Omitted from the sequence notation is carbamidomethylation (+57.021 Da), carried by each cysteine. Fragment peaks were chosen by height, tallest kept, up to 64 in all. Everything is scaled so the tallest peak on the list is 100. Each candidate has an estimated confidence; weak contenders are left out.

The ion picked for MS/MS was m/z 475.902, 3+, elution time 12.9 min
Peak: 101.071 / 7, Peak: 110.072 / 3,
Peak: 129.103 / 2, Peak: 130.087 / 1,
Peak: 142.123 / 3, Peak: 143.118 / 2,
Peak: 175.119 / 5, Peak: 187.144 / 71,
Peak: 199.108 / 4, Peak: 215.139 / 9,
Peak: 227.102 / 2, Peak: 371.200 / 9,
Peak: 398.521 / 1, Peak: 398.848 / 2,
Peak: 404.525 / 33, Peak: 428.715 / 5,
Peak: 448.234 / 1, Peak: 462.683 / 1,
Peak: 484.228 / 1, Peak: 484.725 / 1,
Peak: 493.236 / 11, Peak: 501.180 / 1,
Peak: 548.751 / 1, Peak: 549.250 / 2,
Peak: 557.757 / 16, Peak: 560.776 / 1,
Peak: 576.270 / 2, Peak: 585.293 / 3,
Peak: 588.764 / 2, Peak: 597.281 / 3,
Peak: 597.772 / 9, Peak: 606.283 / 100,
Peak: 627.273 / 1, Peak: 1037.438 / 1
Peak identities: 175.119 y1 | 448.234 y3 | 585.293 y4 | 371.200 y5 2+ | 428.715 y6 2+ | 493.236 y7 2+ | 557.757 y8 2+ | 606.283 y9 2+ | 404.525 y9 3+ | 215.139 b2 | 484.228 y7-H2O 2+ | 484.725 y7-NH3 2+ | 548.751 y8-H2O 2+ | 597.281 y9-H2O 2+ | 597.772 y9-NH3 2+ | 187.144 a2 | 199.108 PE-CO internal | 227.102 PE internal | 627.273 PEEDR internal | 110.072 imm H
Proposed sequence: TIPEEDRHCIR
Estimated probability: 0.99
Modified residues: only the fixed ones; Theoretical neutral mass: 1424.6830 Da; Explained intensity: 91%; Cleavages seen: 8 of 10; Taxon: Homo sapiens; Precursor neutral mass: 1424.684 Da

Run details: The specimen is from Homo sapiens. Conditions of this sample: run type: fraction series; strain: Hep3B; material: cells; health: hepatocellular carcinoma; method: Q Exactive, data-dependent LC-MS/MS; fraction: fraction 17. The technique used to fragment the peptides was HCD.